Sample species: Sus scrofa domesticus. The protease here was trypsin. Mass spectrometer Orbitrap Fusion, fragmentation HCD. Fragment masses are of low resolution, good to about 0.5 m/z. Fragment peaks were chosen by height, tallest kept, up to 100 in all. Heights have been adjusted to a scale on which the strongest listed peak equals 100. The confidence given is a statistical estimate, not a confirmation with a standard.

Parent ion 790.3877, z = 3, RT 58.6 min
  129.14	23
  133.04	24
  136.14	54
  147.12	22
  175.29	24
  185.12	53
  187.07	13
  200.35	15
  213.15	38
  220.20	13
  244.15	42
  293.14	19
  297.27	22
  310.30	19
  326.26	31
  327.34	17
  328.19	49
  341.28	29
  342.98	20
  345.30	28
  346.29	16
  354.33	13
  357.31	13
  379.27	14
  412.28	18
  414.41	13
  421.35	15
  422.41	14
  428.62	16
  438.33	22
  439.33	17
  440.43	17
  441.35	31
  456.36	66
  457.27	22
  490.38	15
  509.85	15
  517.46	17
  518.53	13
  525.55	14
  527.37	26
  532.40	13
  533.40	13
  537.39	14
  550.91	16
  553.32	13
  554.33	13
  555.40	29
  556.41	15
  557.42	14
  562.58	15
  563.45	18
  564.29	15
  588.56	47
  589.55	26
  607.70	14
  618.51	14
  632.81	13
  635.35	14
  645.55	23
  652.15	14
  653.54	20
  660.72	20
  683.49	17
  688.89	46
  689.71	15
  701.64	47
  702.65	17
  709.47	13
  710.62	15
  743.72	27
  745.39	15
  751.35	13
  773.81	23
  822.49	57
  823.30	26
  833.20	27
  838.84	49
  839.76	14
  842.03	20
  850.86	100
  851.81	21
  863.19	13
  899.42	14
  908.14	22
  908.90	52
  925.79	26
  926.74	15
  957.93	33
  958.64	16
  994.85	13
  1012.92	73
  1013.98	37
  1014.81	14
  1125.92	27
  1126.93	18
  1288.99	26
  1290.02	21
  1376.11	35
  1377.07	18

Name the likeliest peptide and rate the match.
#1 DPDQVDGPGLSYLSSHIANVER - confident, 99%

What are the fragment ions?
imm Y at 136.14; y1 at 175.29; a2 at 185.12; b2 at 213.15; b3-H2O at 310.30; b3 at 328.19; b4-H2O at 438.33; b4 at 456.36; b4 iso1 at 457.27; y4 at 517.46; b5-H2O at 537.39; b5 at 555.40; y5 at 588.56; b6-NH3 at 653.54; y6 at 701.64; y6 iso1 at 702.65; b7-H2O at 709.47; y13^2 at 745.39; y14^2 at 773.81; y7 at 838.84; y7 iso1 at 839.76; y16^2 at 850.86; y17^2 at 908.14; y8 at 925.79; y8 iso1 at 926.74; y18^2 at 957.93; b10 or y9-H2O at 994.85; y9 at 1012.92; y9 iso1 at 1013.98; y10 at 1125.92; y10 iso1 at 1126.93; y11 at 1288.99; y11 iso1 at 1290.02; y12 at 1376.11; y12 iso1 at 1377.07